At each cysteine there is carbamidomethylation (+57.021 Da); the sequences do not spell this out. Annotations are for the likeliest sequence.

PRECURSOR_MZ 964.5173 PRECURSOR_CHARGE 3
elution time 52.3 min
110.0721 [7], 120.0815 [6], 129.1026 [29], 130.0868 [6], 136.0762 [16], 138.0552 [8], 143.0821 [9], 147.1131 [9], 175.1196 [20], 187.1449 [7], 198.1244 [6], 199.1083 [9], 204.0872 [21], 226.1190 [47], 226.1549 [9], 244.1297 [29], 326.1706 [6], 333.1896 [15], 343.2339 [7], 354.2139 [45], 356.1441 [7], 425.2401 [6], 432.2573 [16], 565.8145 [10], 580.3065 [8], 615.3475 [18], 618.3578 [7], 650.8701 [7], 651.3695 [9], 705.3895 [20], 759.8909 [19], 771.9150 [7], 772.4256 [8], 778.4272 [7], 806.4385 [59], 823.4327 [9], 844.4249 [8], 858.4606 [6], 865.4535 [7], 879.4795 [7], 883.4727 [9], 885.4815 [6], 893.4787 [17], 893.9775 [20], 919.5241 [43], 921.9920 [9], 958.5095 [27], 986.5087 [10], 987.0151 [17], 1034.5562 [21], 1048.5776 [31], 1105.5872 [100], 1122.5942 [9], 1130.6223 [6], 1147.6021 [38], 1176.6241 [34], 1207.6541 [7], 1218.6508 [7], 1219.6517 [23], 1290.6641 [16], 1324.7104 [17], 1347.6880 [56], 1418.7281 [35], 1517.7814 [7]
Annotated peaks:
y1 +R	175.1196
y3 +AS	333.1896
y4 +V	432.2573
y6 +SV	618.3578
y7 +S	705.3895
y8 +T	806.4385
y9 +I	919.5241
y11 +GE	1105.5872
y12 +A	1176.6241
y13 +N	1290.6641
y14 +G	1347.6880
y15 +A	1418.7281
y16 +V	1517.7814
y21 2+	1034.5562
y23 2+ +PE	1147.6021
b2 +AA	143.0821
b3 +T	244.1297
b8	823.4327
b10 +PK	1048.5776
b15 2+	772.4256
b18 2+ +GNA	893.4787
b19 2+ +G	921.9920
b20 2+ +E	986.5087
b3-H2O	226.1190
b6-NH3	580.3065
parent-NH3 3+	958.5095
TP internal	199.1083
KP internal	226.1549
PDI internal	326.1706
PQK internal	354.2139
PDIV internal	425.2401
b18 2+ isotope	893.9775
b20 2+ isotope	987.0151
Putative peptide: AATPQKPEPKPDIVAGNAGEITSSVVASR with an M+1 precursor - high, 90%
Modified residues: none | Molecular formula: C124H208N36O43 | Calculated mass: 2889.5196 Da | Backbone bonds with an ion: 19 of 28 | Species: Homo sapiens | Precursor neutral mass: 2890.530 Da (M+1 peak)

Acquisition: The biological material was derived from Homo sapiens. Experimental condition: material: kidney tissue; method: LC-MS/MS, Q Exactive HF. The protease used was trypsin. Fragmented using HCD.